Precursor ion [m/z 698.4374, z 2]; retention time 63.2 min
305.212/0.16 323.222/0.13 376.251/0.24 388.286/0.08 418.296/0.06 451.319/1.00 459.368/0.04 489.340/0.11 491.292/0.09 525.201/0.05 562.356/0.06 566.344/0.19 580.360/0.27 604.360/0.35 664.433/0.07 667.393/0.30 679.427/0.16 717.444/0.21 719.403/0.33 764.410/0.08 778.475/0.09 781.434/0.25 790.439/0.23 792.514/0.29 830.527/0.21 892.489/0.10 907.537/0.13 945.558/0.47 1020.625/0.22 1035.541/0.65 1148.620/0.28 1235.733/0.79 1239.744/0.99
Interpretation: (tmtpro)-ALDLLDK(tmtpro)
Certainty: 90%
Lower-ranked matches: (tmtpro)-ALDLIDK(tmtpro) 5%
Mods: a TMTpro tag on the N-terminus and a TMTpro tag on K7 | Molecular formula: C51[13C]14H112N10[15N]4O18 | Precursor mass error: -2.0 ppm | Intensity explained: 42% | Bonds covered: 6 of 6 | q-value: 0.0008 | Order taken from the database: none
Fragment ions (first sequence):
451.32: y1
945.56: b6
604.36: b3
792.51: y4
376.25: b1
1020.63: y6
830.53: b5
717.44: b4
566.34: y2
679.43: y3
305.21: tag ion
907.54: y5
Probably co-isolated: (tmtpro)-WIDATSGIYNSEK(tmtpro), charge 3, m/z 698.04; its peaks: y2 580.36, y3 667.39, b3 719.40, y4 781.43, b4 790.44, b7 1035.54, b8 1148.62

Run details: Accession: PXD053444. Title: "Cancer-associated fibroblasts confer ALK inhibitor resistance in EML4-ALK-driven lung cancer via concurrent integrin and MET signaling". Sample species: Homo sapiens. Experimental condition: run type: fraction series; extract: whole proteome (no phospho-enrichment); tmt channels: vehicle (DMSO) or ALK inhibitor (AL1), monoculture or coculture with fibroblasts, 4 replicates each; fraction: 18. The proteins were cleaved with trypsin. Which instrument? Q Exactive.